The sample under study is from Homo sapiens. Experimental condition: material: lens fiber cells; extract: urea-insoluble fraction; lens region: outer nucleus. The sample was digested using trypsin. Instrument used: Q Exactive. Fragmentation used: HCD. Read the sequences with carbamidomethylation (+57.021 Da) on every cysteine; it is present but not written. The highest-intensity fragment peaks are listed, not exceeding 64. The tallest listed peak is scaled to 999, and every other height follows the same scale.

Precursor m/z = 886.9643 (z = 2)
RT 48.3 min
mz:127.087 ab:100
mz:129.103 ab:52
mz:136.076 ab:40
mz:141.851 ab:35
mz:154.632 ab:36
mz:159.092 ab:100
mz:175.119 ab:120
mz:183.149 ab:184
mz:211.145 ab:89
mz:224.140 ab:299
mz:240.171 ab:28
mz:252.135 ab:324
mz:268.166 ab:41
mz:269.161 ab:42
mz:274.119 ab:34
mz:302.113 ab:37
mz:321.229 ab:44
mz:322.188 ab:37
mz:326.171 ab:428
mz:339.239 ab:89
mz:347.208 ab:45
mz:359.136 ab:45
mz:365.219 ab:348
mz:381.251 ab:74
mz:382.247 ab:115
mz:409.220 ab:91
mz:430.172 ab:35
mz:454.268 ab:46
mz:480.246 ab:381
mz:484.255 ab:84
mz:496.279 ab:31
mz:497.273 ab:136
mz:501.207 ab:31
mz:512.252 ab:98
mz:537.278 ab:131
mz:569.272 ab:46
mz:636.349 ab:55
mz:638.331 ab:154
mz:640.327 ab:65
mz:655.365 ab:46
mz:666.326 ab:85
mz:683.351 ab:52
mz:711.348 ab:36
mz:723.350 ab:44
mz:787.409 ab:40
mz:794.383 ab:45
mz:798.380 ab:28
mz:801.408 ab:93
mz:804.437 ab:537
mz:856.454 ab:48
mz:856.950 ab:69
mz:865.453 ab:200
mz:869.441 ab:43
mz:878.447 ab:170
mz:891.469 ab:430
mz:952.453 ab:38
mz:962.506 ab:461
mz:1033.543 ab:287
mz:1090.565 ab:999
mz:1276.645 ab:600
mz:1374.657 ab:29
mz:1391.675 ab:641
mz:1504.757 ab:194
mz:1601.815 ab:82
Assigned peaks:
y1 +R: 175.12
y2 +F: 322.19
y3 +S: 409.22
y4 +Q: 537.28
y5 +V: 636.35
y7 +PA: 804.44
y8 +S: 891.47
y9 +A: 962.51
y10 +A: 1033.54
y11 +G: 1090.57
y12 +W: 1276.65
y13 +D: 1391.68
y14 +I: 1504.76
y15 +P: 1601.82
y15 2+: 801.41
b2 +K(carb)P: 269.16
b3 +I: 382.25
b4 +D: 497.27
b5 +W: 683.35
y7-NH3: 787.41
y13-NH3: 1374.66
b2-NH3: 252.14
b3-NH3: 365.22
b4-NH3: 480.25
b5-NH3: 666.33
b6-NH3: 723.35
b7-NH3: 794.38
b9-NH3: 952.45
precursor-NH3 2+: 878.45
int(PI-CO): 183.15
int(PI): 211.15
int(PAV): 268.17
int(DW-CO): 274.12
int(DW): 302.11
int(PID): 326.17
int(DWG): 359.14
int(DWGA): 430.17
int(PIDW): 512.25
int(PIDWG): 569.27
W immonium: 159.09
Match: K(carb)PIDWGAASPAVQSFR
Confidence in the match: probable
Chemical formula: C80H121N23O23
Explained intensity: 82%
Protein's organism: Homo sapiens
Precursor neutral mass: 1771.914 Da